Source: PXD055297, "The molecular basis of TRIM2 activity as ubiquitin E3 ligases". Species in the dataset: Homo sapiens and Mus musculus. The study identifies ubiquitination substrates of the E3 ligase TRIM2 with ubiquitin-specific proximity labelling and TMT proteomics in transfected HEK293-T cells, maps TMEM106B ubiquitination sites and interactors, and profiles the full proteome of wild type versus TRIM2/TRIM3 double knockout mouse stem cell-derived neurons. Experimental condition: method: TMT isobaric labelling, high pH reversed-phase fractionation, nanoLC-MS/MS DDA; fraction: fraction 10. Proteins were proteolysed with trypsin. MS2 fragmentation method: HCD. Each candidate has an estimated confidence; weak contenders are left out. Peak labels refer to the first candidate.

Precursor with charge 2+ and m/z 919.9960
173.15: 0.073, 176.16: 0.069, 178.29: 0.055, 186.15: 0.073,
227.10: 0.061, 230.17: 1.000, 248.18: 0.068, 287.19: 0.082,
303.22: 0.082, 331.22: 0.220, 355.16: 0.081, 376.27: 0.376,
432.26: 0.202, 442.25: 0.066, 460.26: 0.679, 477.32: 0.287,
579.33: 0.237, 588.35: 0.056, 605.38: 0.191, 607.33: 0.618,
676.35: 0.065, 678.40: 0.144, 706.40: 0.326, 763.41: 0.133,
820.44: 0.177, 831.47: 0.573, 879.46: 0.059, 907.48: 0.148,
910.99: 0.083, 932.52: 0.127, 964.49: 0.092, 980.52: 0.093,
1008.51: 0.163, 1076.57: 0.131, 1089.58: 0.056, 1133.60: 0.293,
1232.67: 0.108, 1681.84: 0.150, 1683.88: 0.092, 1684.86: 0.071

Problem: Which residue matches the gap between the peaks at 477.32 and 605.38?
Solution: The gap equals 128.06 and corresponds to glutamine (Q), which has a residue mass of 128.06.

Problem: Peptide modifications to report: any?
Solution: Yes. Modification list: a TMT 6/10/11-plex tag on the N-terminus and a TMT 6/10/11-plex tag on K13.

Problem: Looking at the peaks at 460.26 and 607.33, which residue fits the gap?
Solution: That is a gap of 147.07, so it matches phenylalanine (F) (residue mass 147.07).

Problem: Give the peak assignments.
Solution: y1 = 376.27; y2 = 477.32; y3 = 605.38; y5 = 831.47; y6 = 932.52; y8 = 1076.57; y9 = 1133.60; y10 = 1232.67; b1 = 331.22; b2 = 460.26; b3 = 607.33; b4 = 706.40; b5 = 763.41; b6 = 820.44; b7 = 907.48; b8 = 1008.51; y3-17 = 588.35; b2-18 = 442.25; a1 = 303.22; a2 = 432.26; a3 = 579.33; a4 = 678.40; a8 = 980.52; precursor-18^2 = 910.99; internal PE = 227.10; internal PEQ = 355.16; intact tag = 230.17

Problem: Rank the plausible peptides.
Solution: [TMT6plex]-TEFVGGSTPEQTK[TMT6plex] [confident, 99%]

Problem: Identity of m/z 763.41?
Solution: m/z 763.41 corresponds to b5, i.e. the first 5 residues (TEFVG), charge 1+.